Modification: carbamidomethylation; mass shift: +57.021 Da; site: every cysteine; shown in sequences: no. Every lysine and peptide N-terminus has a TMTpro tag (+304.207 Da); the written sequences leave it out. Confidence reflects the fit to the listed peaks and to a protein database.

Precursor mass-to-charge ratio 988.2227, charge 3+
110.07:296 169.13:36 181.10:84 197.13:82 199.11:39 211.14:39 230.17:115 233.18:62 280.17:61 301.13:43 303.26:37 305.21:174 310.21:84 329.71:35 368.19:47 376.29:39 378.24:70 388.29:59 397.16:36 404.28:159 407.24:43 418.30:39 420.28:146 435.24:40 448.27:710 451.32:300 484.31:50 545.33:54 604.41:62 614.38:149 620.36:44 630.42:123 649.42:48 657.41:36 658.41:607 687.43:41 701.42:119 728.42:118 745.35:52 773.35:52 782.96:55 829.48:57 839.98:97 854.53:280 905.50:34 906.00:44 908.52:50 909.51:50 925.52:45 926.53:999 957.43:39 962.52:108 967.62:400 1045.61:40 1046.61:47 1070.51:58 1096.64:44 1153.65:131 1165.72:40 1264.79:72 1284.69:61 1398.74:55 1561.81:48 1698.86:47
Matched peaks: y1 (451.32) | y2 (614.38) | y3 (728.42) | y4 (829.48) | y5 (926.53) | y7 (1096.64) | y8 (1153.65) | y9 (1284.69) | y10 (1398.74) | y11 (1561.81) | y12 (1698.86) | b1 (448.27) | b2 (545.33) | b3 (658.41) | b5 (854.53) | b6 (967.62) | b8 (1165.72) | b9 (1264.79) | b10 2+ (701.42) | b11 2+ (782.96) | b12 2+ (839.98) | b13 2+ (905.50) | b15 2+ (962.52) | y5-H2O (908.52) | y5-NH3 (909.51) | a1 (420.28) | a3 (630.42) | internal PV-CO (169.13) | internal PT-H2O (181.10) | internal PV (197.13) | internal PT (199.11) | internal PI (211.14) | internal HY (301.13) | internal IPV (310.21) | internal PTVH (435.24) | Imm-H (110.07) | cleaved tag (305.21) | b13 2+ isotope (906.00)
Suggested sequence: E(+14.02)PIPVLPTVHYNMGGIPTNYK, probability 90%
PTMs: methylation on E1
Monoisotopic mass: 2961.6283 Da
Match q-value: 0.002
Order not fixed by the main ion series: P4-V5, P7-T8

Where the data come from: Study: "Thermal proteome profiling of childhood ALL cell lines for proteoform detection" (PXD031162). The sample is from Homo sapiens. The sample: material: cells; health: childhood B cell precursor acute lymphoblastic leukemia; extract: soluble protein after heat treatment; fraction: 57. The protein sample was treated with trypsin for digestion. Instrument: Q Exactive HF, HCD.